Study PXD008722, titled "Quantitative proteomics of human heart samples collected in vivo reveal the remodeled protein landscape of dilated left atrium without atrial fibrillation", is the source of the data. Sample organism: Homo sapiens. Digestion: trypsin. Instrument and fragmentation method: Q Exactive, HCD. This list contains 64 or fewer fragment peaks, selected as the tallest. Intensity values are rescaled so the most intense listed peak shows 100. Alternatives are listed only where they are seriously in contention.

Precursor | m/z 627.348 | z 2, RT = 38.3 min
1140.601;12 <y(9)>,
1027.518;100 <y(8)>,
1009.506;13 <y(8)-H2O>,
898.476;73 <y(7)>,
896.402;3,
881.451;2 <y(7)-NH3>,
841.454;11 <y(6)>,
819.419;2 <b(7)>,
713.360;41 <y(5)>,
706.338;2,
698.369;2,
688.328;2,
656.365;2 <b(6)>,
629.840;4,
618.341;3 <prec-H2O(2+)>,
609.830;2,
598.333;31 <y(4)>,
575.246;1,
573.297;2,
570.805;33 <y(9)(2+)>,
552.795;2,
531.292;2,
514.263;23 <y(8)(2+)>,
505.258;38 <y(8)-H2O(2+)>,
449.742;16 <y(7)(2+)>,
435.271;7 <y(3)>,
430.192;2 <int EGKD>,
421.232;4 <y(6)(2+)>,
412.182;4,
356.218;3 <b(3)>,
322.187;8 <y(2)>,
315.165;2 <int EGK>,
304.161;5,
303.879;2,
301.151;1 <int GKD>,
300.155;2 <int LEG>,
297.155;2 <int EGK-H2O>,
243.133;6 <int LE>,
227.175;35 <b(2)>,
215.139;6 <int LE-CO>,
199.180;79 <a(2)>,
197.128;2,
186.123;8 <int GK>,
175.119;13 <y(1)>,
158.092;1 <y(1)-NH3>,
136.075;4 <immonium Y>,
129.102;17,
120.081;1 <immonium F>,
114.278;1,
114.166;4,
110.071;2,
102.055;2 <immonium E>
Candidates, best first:
  LLEGKDYIFR, probability 0.99
Formula: C59H92N14O16; Explained intensity: 91%; Backbone bonds with an ion: 9 of 9; Source protein: Titin (TTN, Q8WZ42); Location: 17903-17912